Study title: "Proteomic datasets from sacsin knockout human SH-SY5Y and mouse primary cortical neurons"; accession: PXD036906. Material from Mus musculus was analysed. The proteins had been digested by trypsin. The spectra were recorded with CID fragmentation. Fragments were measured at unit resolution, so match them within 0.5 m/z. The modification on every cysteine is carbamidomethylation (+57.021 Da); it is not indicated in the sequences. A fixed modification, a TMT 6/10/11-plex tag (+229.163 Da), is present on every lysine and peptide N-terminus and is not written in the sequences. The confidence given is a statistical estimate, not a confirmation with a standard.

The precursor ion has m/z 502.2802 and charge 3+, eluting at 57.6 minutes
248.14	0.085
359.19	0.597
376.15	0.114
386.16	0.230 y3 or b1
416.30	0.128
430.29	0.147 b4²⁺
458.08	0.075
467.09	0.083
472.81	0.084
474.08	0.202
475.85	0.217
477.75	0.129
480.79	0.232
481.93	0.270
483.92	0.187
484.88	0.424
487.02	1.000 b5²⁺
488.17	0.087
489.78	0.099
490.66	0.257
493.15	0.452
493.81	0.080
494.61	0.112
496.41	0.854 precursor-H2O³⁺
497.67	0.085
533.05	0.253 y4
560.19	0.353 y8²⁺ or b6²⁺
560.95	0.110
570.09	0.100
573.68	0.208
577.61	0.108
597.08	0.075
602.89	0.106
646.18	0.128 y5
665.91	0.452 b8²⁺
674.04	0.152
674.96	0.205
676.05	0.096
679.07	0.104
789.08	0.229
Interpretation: RYFYLFPNR
Posterior probability: 0.95
Modified residues: only the fixed ones
Chemical formula: C71[13C]4H106N17[15N]O15
Precursor mass error: -0.1 ppm